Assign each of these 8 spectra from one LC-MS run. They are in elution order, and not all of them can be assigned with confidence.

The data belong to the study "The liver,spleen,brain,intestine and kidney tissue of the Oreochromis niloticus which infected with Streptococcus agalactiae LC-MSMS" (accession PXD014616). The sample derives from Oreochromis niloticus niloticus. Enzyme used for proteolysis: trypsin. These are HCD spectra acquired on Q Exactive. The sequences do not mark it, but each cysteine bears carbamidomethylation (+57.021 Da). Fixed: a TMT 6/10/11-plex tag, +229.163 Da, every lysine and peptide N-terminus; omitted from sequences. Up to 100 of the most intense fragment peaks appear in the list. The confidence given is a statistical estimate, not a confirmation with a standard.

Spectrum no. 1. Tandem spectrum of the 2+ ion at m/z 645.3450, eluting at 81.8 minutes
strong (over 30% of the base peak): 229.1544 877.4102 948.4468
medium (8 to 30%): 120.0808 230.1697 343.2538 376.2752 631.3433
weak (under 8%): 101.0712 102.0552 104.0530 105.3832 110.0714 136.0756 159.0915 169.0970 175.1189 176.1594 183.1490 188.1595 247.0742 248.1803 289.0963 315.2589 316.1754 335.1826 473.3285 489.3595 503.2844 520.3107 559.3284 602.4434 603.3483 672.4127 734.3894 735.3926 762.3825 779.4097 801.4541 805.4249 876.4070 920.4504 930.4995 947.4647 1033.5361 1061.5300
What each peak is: y(2) +PL 229.1544 | b(1) +I 343.2538 | b(2) +C 503.2844 | b(3) +Q 631.3433 | b(4) +M 762.3825 | b(5) +D 877.4102 | b(6) +A 948.4468 | b(7) +I 1061.5300 | a(1) 315.2589 | a(3) 603.3483 | a(4) 734.3894 | a(6) 920.4504 | a(7) 1033.5361 | internal-MD 247.0742 | internal-CQ 289.0963 | Q immonium 101.0712 | M immonium 104.0530 | cleaved tag 230.1697
Rank 1: ICQMDAIPL (0.99)
Taxon: Oreochromis niloticus
Precursor neutral mass: 1288.675 Da

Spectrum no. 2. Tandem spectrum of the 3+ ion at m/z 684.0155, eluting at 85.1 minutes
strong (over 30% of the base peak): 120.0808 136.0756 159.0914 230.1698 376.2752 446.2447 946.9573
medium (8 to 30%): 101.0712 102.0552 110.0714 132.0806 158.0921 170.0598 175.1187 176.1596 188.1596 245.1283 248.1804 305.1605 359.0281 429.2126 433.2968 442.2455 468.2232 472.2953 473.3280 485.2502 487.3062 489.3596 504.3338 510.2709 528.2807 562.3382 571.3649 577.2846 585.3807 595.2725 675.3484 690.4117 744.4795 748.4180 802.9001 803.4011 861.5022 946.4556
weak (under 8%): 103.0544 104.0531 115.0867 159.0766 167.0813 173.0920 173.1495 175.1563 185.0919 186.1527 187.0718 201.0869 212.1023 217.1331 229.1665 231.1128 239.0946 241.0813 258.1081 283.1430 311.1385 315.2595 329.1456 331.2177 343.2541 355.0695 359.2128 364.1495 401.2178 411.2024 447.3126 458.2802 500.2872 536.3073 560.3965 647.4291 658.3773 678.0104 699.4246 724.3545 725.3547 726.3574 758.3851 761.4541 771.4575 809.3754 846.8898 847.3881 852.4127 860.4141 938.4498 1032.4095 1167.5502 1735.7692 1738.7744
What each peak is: y(1) +K 376.2752 | y(2) +G 433.2968 | y(3) +E 562.3382 | y(4) +W 748.4180 | y(5) +L 861.5022 | y(11)(2+) 802.9001 | y(12)(2+) +D 860.4141 | b(1) +T 331.2177 | b(2) +D 446.2447 | b(3) +M 577.2846 | b(4) +F 724.3545 | b(5) +Q 852.4127 | p-18(3+) 678.0104 | internal-LWE-18 411.2024 | internal-LWE 429.2126 | Q immonium 101.0712 | E immonium 102.0552 | M immonium 104.0531 | F immonium 120.0808 | W immonium 159.0914 | cleaved tag 230.1698 | y(11)(2+) iso1 803.4011
Rank 1: TDMFQTVDLWEGK and a sodium ion in place of a proton (+21.982 Da), position not fixed by the fragments (0.90)
Taxon: Oreochromis niloticus
Precursor neutral mass: 2049.025 Da

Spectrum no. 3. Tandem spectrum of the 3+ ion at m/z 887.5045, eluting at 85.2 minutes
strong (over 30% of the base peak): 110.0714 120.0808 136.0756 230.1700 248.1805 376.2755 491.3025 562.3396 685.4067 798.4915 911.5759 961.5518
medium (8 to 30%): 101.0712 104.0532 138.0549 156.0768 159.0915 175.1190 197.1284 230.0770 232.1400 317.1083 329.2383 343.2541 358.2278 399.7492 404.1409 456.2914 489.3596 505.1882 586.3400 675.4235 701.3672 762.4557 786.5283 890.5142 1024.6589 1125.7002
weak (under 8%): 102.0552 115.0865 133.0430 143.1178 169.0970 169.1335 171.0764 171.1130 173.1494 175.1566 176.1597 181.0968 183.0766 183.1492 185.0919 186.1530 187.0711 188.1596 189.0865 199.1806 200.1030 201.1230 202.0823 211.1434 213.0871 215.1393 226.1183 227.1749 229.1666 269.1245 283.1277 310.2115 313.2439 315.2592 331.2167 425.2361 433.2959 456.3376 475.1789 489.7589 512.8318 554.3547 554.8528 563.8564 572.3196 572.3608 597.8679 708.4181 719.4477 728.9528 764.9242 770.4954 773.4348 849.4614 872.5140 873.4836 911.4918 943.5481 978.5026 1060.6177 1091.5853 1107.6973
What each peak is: y(1) +K 376.2755 | y(2) +D 491.3025 | y(3) +A 562.3396 | y(4) +L 675.4235 | y(5) +S 762.4557 | y(6) +Q 890.5142 | y(7) +A 961.5518 | y(8) +V 1060.6177 | b(1) +Q 358.2278 | b(3) +VE 586.3400 | b(4) +V 685.4067 | b(5) +I 798.4915 | b(6) +L 911.5759 | b(7) +L 1024.6589 | b(8) +T 1125.7002 | y(6)-17 873.4836 | y(7)-18 943.5481 | b(8)-18 1107.6973 | a(5) 770.4954 | internal-AV-28 143.1178 | internal-TS-18 171.0764 | internal-AV 171.1130 | internal-DA 187.0711 | internal-TS 189.0865 | internal-LT-18 197.1284 | internal-IL-28 199.1806 | internal-AQ 200.1030 | internal-SL 201.1230 | internal-SN 202.0823 | internal-LT 215.1393 | internal-IL 227.1749 | internal-ND 230.0770 | internal-SND 317.1083 | internal-SSND 404.1409 | Q immonium 101.0712 | E immonium 102.0552 | cleaved tag 230.1700
Rank 1: QVEVILLTSSNDAVAQSLADK with an M+1 precursor (0.99)
Taxon: Oreochromis niloticus
Precursor neutral mass: 2659.492 Da (M+1 peak)

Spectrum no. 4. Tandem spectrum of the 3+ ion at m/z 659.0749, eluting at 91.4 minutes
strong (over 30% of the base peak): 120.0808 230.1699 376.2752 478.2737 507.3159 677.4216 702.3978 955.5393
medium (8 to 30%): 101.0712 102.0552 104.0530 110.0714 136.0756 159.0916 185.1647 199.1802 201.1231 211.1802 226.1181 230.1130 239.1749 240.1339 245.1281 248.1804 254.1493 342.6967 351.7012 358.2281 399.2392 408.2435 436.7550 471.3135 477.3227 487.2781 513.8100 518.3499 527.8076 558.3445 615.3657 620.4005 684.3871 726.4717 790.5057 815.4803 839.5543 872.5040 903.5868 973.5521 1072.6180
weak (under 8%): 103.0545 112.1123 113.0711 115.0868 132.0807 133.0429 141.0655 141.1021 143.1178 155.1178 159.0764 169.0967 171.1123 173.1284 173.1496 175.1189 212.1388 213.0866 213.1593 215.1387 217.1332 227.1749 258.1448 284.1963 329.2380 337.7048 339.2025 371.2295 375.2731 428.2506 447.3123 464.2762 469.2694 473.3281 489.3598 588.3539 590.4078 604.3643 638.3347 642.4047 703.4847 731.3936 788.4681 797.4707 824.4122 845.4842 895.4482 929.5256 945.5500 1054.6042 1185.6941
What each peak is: y(1) +K 376.2752 | y(2) +M 507.3159 | y(3) +L 620.4005 | y(4) +G 677.4216 | y(5) +L 790.5057 | y(6) +I 903.5868 | b(2) +GA 358.2281 | b(3) +L 471.3135 | b(4) +S 558.3445 | b(5) +G 615.3657 | b(6) +S 702.3978 | b(7) +L 815.4803 | b(8) +G 872.5040 | b(9) +T 973.5521 | b(10) +V 1072.6180 | b(11) +I 1185.6941 | b(6)-18 684.3871 | b(7)-18 797.4707 | b(9)-18 955.5393 | b(10)-18 1054.6042 | a(9) 945.5500 | internal-GT-18 141.0655 | internal-LG-28 143.1178 | internal-GT 159.0764 | internal-LG 171.1123 | internal-LS-28 173.1284 | internal-VI-28 185.1647 | internal-IL-28 199.1802 | internal-LS 201.1231 | internal-VI 213.1593 | internal-IL 227.1749 | internal-LSG-18 240.1339 | internal-LSG 258.1448 | internal-ILG 284.1963 | internal-LGTV 371.2295 | M immonium 104.0530 | cleaved tag 230.1699
Rank 1: GALSGSLGTVILGLMK (0.75)
Precursor neutral mass: 1974.203 Da

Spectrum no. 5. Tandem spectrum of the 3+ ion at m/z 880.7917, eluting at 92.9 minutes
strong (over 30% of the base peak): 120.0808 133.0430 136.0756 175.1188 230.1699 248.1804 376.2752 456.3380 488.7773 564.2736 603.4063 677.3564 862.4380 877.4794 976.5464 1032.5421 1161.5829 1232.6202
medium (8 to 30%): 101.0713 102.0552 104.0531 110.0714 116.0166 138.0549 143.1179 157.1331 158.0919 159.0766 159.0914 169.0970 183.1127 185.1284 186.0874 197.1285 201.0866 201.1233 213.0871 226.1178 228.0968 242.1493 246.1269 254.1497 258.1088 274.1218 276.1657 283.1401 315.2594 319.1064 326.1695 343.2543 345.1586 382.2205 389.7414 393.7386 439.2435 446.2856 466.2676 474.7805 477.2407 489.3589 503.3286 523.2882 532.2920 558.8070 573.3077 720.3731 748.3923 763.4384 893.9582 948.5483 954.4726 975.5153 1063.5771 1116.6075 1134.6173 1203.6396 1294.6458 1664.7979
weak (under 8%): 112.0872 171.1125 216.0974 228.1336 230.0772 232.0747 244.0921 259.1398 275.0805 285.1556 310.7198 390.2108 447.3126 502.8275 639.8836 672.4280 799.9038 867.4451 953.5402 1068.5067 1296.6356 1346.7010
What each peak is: y(1) +R 175.1188 | y(2) +T 276.1657 | y(3) +N 390.2108 | y(4) +S 477.2407 | y(5) +S 564.2736 | y(6) +L 677.3564 | y(7) +A 748.3923 | y(8) +N 862.4380 | y(9) +I 975.5153 | y(10) +G 1032.5421 | y(11) +E 1161.5829 | y(12) +A 1232.6202 | b(1) +L 343.2543 | b(2) +L 456.3380 | b(3) +F 603.4063 | b(4) +C 763.4384 | b(5) +N 877.4794 | b(6) +V 976.5464 | b(7) +S 1063.5771 | b(8) +A 1134.6173 | b(9) +C 1294.6458 | y(1)-17 158.0919 | y(2)-17 259.1398 | b(8)-18 1116.6075 | a(1) 315.2594 | a(6) 948.5483 | internal-GI-28 143.1179 | internal-LA-28 157.1331 | internal-SA 159.0766 | internal-GI 171.1125 | internal-LS-18 183.1127 | internal-LA 185.1284 | internal-NA 186.0874 | internal-AE 201.0866 | internal-LS 201.1233 | internal-NT 216.0974 | internal-IN 228.1336 | internal-AC 232.0747 | internal-CL-28 246.1269 | internal-AEG 258.1088 | internal-CL 274.1218 | internal-CN 275.0805 | internal-GIN 285.1556 | internal-SAC 319.1064 | internal-ACL 345.1586 | E immonium 102.0552 | R-17 immonium 112.0872 | F immonium 120.0808 | C(cam) immonium 133.0430 | cleaved tag 230.1699
Rank 1: LLFCNVSACLAEGINALSSNTR with an M+1 precursor (0.99)
Taxon: Oreochromis niloticus
Precursor neutral mass: 2639.353 Da (M+1 peak)

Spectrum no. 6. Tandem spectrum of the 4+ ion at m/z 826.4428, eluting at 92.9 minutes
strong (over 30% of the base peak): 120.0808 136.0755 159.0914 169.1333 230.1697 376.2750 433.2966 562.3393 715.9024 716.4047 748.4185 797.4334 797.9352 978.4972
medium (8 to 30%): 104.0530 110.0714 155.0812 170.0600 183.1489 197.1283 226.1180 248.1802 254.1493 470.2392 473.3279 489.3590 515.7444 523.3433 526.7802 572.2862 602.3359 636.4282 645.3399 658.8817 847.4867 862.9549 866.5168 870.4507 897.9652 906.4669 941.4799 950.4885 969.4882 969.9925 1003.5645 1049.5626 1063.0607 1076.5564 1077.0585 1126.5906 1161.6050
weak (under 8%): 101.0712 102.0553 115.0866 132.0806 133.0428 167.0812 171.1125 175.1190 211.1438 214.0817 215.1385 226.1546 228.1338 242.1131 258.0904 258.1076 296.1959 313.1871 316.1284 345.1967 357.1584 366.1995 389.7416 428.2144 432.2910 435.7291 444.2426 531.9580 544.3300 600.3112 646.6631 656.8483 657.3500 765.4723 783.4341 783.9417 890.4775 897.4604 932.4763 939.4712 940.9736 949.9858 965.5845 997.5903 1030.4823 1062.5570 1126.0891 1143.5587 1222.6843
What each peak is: y(1) +K 376.2750 | y(2) +G 433.2966 | y(3) +E 562.3393 | y(4) +W 748.4185 | y(5) +V 847.4867 | y(7) +AM 1049.5626 | b(1) +D 345.1967 | b(8)(2+) 602.3359 | b(9)(2+) +I 658.8817 | b(10)(2+) +N 715.9024 | b(11)(2+) +Y 797.4334 | b(12)(2+) +M 862.9549 | b(13)(2+) +S 906.4669 | b(14)(2+) +S 949.9858 | b(15)(2+) +G 978.4972 | b(17)(2+) +PV 1076.5564 | b(18)(2+) +V 1126.0891 | b(19)(2+) +A 1161.6050 | y(3)-18 544.3300 | y(4)-17(2+) 366.1995 | b(13)-18(2+) 897.4604 | b(13)-17(2+) 897.9652 | b(14)-18(2+) 940.9736 | b(14)-17(2+) 941.4799 | b(15)-18(2+) 969.4882 | b(15)-17(2+) 969.9925 | internal-GP 155.0812 | internal-PV-28 169.1333 | internal-VA 171.1125 | internal-PV 197.1283 | internal-TL 215.1385 | internal-IN 228.1338 | internal-SGP 242.1131 | internal-GPV 254.1493 | internal-PVV 296.1959 | internal-WE 316.1284 | E immonium 102.0553 | M immonium 104.0530 | F immonium 120.0808 | Y immonium 136.0755 | W immonium 159.0914 | cleaved tag 230.1697 | b(10)(2+) iso1 716.4047 | b(11)(2+) iso1 797.9352 | b(14)(2+) iso1 950.4885 | b(17)(2+) iso1 1077.0585 | b(18)(2+) iso1 1126.5906
Rank 1: DRPFFPTLINYMSSGPVVAMVWEGK with an M+3 precursor (0.99)
Taxon: Oreochromis niloticus
Precursor neutral mass: 3301.742 Da (M+3 peak)

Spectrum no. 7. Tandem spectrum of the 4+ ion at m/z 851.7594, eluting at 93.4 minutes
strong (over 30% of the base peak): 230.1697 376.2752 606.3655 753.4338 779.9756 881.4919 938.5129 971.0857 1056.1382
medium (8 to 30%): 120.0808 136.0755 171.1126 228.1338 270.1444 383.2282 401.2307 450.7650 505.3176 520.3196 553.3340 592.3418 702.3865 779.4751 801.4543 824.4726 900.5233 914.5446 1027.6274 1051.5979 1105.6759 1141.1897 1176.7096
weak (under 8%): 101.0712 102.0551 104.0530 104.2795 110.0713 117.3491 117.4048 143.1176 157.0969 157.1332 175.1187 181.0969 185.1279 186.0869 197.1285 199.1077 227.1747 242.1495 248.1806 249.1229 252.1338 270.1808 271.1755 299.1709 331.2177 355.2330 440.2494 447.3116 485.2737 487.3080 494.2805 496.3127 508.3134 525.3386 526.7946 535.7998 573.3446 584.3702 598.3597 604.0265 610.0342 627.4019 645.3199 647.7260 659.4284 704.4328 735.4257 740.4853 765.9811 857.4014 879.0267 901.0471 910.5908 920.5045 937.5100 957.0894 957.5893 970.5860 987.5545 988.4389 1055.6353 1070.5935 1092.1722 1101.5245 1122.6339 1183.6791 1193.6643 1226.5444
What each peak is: y(1) +K 376.2752 | y(2) +E 505.3176 | y(3) +T 606.3655 | y(4) +F 753.4338 | y(5) +A 824.4726 | y(6) +G 881.4919 | y(7) +G 938.5129 | y(8) +I 1051.5979 | y(9) +A 1122.6339 | y(10) +A 1193.6643 | b(1) +T 331.2177 | b(3) +LE 573.3446 | b(4) +E 702.3865 | b(5) +V 801.4543 | b(6) +V 900.5233 | b(7) +S 987.5545 | b(10)(2+) +TIK 779.9756 | b(12)(2+) +PT 879.0267 | b(13)(2+) +A 914.5446 | b(14)(2+) +I 971.0857 | b(15)(2+) +I 1027.6274 | b(16)(2+) +G 1056.1382 | b(17)(2+) +V 1105.6759 | b(18)(2+) +A 1141.1897 | b(19)(2+) +A 1176.7096 | y(2)-18 487.3080 | y(4)-18 735.4257 | y(7)-18 920.5045 | b(8)-18 1070.5935 | b(9)-18 1183.6791 | internal-IG-28 143.1176 | internal-GV 157.0969 | internal-AI-28 157.1332 | internal-IG 171.1126 | internal-PT-18 181.0969 | internal-AI 185.1279 | internal-GGA 186.0869 | internal-PT 199.1077 | internal-II 227.1747 | internal-GVA 228.1338 | internal-VAA 242.1495 | internal-FT 249.1229 | internal-PTA-18 252.1338 | internal-PTA 270.1444 | internal-IGV 270.1808 | internal-GVAA 299.1709 | internal-AIIG 355.2330 | internal-PTAI 383.2282 | internal-PTAII 496.3127 | internal-PTAIIG 553.3340 | internal-KPTA 627.4019 | internal-STIK 659.4284 | E immonium 102.0551 | F immonium 120.0808 | cleaved tag 230.1697
Rank 1: TLEEVVSTIKPTAIIGVAAIGGAFTEK with an M+1 precursor (0.99)
Taxon: Oreochromis niloticus
Precursor neutral mass: 3403.008 Da (M+1 peak)

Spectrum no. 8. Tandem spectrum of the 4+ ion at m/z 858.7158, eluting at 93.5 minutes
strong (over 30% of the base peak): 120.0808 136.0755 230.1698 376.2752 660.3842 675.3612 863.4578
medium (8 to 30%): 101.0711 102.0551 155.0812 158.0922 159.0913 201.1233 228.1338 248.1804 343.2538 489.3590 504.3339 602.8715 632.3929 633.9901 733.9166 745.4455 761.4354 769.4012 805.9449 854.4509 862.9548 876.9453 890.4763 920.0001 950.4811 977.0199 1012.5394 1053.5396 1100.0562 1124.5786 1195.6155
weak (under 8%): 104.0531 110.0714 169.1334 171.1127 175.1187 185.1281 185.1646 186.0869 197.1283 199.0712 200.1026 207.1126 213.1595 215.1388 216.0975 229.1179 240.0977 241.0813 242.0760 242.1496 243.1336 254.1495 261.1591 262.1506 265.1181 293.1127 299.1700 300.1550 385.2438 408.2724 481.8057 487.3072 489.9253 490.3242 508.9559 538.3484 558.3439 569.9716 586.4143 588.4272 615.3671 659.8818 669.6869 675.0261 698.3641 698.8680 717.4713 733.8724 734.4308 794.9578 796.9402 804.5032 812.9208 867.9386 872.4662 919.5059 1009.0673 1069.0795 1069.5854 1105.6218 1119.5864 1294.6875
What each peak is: y(1) +K 376.2752 | y(2) +Q 504.3339 | y(3) +Q 632.3929 | y(4) +E 761.4354 | y(5) +E 890.4763 | y(6) +Y 1053.5396 | y(7) +A 1124.5786 | y(8) +A 1195.6155 | y(9) +V 1294.6875 | b(3)(2+) +KVE 408.2724 | b(4)(2+) +F 481.8057 | b(5)(2+) +L 538.3484 | b(6)(2+) +E 602.8715 | b(7)(2+) +D 660.3842 | b(8)(2+) +F 733.9166 | b(10)(2+) +GS 805.9449 | b(11)(2+) +D 863.4578 | b(12)(2+) +I 920.0001 | b(13)(2+) +N 977.0199 | b(14)(2+) +A 1012.5394 | b(15)(2+) +L 1069.0795 | y(2)-17 487.3072 | y(3)-17 615.3671 | y(5)-18 872.4662 | b(11)-18(2+) 854.4509 | internal-NA-28 158.0922 | internal-VA 171.1127 | internal-AL 185.1281 | internal-LV-28 185.1646 | internal-NA 186.0869 | internal-VE-28 201.1233 | internal-LV 213.1595 | internal-LE-28 215.1388 | internal-IN 228.1338 | internal-VE 229.1179 | internal-VAA 242.1496 | internal-LE 243.1336 | internal-FL 261.1591 | internal-YE-28 265.1181 | internal-YE 293.1127 | internal-INA 299.1700 | Q immonium 101.0711 | E immonium 102.0551 | F immonium 120.0808 | Y immonium 136.0755 | cleaved tag 230.1698 | b(15)(2+) iso1 1069.5854
Rank 1: KVEFLEDFGSDINALVAAYEEQQK with an M+1 precursor (0.99)
Taxon: Oreochromis niloticus
Precursor neutral mass: 3430.834 Da (M+1 peak)